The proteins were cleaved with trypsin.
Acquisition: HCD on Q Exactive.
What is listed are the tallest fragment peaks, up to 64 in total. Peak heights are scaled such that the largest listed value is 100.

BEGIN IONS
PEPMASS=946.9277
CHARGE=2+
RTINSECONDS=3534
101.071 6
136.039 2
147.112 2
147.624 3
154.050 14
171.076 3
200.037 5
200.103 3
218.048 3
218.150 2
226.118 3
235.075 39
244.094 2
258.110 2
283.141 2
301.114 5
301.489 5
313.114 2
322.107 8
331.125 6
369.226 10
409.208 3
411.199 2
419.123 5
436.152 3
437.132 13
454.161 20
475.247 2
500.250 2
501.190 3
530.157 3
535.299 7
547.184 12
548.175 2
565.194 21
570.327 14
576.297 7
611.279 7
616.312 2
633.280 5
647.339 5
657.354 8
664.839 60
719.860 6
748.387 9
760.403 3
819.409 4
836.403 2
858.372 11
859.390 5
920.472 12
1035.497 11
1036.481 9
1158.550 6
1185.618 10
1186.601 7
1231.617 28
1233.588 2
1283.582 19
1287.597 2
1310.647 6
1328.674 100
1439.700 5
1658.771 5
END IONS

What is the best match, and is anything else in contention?
SM[+15.9949]SDQPPVDTATATEQAK
Confidence: almost certain

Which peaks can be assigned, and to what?
* 1328.674 = y13
* 664.839 = y13 2+
* 235.075 = b2
* 1231.617 = y12
* 565.194 = b5
* 437.132 = b4
* 547.184 = b5-H2O
* 920.472 = y9
* 1035.497 = y10
* 858.372 = b8
* 748.387 = y7
* 322.107 = b3
* 576.297 = y5
* 331.125 = SDQ internal
* 719.860 = y14-H2O 2+
* 1310.647 = y13-H2O
* 101.071 = imm. Q
* 419.123 = b4-H2O
* 1658.771 = y16
* 1439.700 = y14-NH3
* 647.339 = y6
* 819.409 = y8
* 409.208 = PPVD internal
* 171.076 = b2-CH4SO
* 200.103 = QA internal
* 226.118 = QP internal
* 548.175 = b5-NH3
* 258.110 = b3-CH4SO
* 616.312 = y12 2+
* 475.247 = y4
* 218.150 = y2
* 147.112 = y1
* 313.114 = SDQ-H2O internal
* 244.094 = DQ internal